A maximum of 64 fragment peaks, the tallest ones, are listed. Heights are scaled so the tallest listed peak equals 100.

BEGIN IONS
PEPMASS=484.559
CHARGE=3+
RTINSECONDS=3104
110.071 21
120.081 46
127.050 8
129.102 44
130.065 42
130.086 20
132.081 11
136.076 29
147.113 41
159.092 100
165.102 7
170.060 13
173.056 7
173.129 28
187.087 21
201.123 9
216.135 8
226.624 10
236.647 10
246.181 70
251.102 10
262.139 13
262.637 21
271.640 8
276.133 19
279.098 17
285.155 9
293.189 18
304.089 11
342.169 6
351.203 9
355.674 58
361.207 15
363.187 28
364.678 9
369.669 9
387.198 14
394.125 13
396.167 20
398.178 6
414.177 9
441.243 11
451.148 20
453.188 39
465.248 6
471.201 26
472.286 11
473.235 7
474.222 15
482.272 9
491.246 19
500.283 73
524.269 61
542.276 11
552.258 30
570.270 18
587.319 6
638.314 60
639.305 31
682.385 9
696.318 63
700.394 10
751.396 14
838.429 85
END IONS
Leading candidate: EFHGVWGDYDVK
Certainty: very strong, 99%
Runners-up: none
Modifications: none
Chemical formula: C68H90N16O20
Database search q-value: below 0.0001
Order taken from the database: E1-H3
Assigned peaks:
147.113  y1
246.181  y2
361.207  y3
524.269  y4
262.637  y4++
639.305  y5
696.318  y6
491.246  y8++
414.177  b3
471.201  b4
570.270  b5
129.102  y1-H2O
130.086  y1-NH3
396.167  b3-H2O
453.188  b4-H2O
552.258  b5-H2O
369.669  b6-H2O++
398.178  b7-H2O++
542.276  a5
173.056  internal GD
251.102  internal DY-CO
279.098  internal DY
394.125  internal DYD
451.148  internal GDYD
110.071  imm H
120.081  imm F
136.076  imm Y
159.092  imm W
Likely co-fragmented peptide: SKGNLISLFQTDK (3+, m/z 484.27): b2 216.135, y2 262.139, y3 363.187, b4 387.198, b5 500.283, y5 638.314, b7 700.394, y6 751.396, y7 838.429

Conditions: Sample origin: Maribacter sp. MAR_2009_72. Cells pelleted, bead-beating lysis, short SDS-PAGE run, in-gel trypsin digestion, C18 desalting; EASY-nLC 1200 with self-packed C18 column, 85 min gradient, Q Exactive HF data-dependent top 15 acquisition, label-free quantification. Sample details: strain: MAR_2009_72 (DSM 29384); material: cells; medium: HaHa_100V with 0.3 g/L casamino acids; treatment: galactose; dose: 2 g/L; time: harvest at OD600 0.25. Protease: trypsin. Instrument: Q Exactive HF; fragmentation: HCD.